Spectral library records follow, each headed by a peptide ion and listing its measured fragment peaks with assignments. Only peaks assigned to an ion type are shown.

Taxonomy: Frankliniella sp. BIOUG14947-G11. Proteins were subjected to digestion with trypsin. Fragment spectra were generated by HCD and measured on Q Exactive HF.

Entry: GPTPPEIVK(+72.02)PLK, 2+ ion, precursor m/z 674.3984
127.087 (737) [a2+]
129.102 (793) [y1-H2O+]
130.087 (431) [y1-NH3+]
147.113 (613) [y1+]
155.081 (1105) [b2+]
228.134 (394) [a3+]
256.129 (604) [b3+]
357.250 (844) [y3+]
498.311 (895) [y8++]
546.836 (10000) [y9++]
557.366 (387) [y4+]
588.353 (1591) [y10-H2O++]
656.437 (253) [y5+]
736.423 (562) [internal PPEIVK(+72.02)]
898.556 (313) [y7+]
995.614 (1976) [y8+]
1092.665 (2180) [y9+]
1193.711 (620) [y10+]
How sure: good

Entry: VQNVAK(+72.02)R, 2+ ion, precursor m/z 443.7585
175.119 (1414) [y1+]
211.107 (1399) [b2-NH3+]
228.134 (2876) [b2+]
342.177 (827) [b3+]
375.235 (735) [y2+]
434.753 (602) [precursor-H2O++]
446.271 (2710) [y3+]
545.339 (1203) [y4+]
642.355 (561) [y5-NH3+]
659.383 (10000) [y5+]
770.416 (1329) [y6-NH3+]
787.440 (848) [y6+]
How sure: good

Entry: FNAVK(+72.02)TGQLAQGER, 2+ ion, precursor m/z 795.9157
120.081 (2104) [immonium F]
175.119 (975) [y1+]
262.118 (4875) [b2+]
300.192 (771) [internal VK(+72.02)]
333.155 (5669) [b3+]
361.182 (1523) [y3+]
404.228 (782) [a4+]
432.225 (1450) [b4+]
560.278 (1639) [y5+]
580.307 (723) [y10++]
673.360 (1533) [y6+]
801.424 (932) [y7+]
858.439 (4985) [y8+]
959.489 (10000) [y9+]
1159.605 (7476) [y10+]
1258.671 (2141) [y11+]
1329.711 (889) [y12+]
How sure: good